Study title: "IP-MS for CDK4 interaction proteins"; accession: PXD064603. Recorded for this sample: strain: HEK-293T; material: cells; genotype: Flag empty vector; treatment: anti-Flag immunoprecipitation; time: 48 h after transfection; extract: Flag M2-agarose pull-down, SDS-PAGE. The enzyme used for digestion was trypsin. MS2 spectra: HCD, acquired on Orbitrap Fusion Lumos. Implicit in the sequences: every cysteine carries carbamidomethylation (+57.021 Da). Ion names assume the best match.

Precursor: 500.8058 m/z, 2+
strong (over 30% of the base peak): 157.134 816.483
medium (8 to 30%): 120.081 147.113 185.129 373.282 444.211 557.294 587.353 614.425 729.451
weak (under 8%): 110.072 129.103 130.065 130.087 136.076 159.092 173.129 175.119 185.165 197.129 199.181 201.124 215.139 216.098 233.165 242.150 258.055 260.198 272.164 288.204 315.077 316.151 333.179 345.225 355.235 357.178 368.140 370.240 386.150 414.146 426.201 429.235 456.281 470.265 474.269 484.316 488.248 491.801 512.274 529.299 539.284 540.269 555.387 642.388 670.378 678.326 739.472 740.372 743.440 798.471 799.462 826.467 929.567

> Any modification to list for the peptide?
No modifications to list.

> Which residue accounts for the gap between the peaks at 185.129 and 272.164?
The residue matching the gap of 87.035 is serine (S), residue mass 87.032.

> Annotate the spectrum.
147.11 = y1; 260.20 = y2; 373.28 = y3; 614.43 = y5; 729.45 = y6; 816.48 = y7; 929.57 = y8; 185.13 = b2; 272.16 = b3; 129.10 = y1-H2O; 130.09 = y1-NH3; 484.32 = y4-NH3; 798.47 = y7-H2O; 799.46 = y7-NH3; 456.28 = y8-H2O 2+; 157.13 = a2; 491.80 = prec-H2O 2+; 173.13 = internal LS-CO; 201.12 = internal LS; 242.15 = internal LQ; 316.15 = internal LSD; 355.24 = internal LQL; 357.18 = internal DLQ; 429.24 = internal LSDL; 444.21 = internal SDLQ; 470.27 = internal DLQL

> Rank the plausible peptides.
ALSDLQLIK, 0.99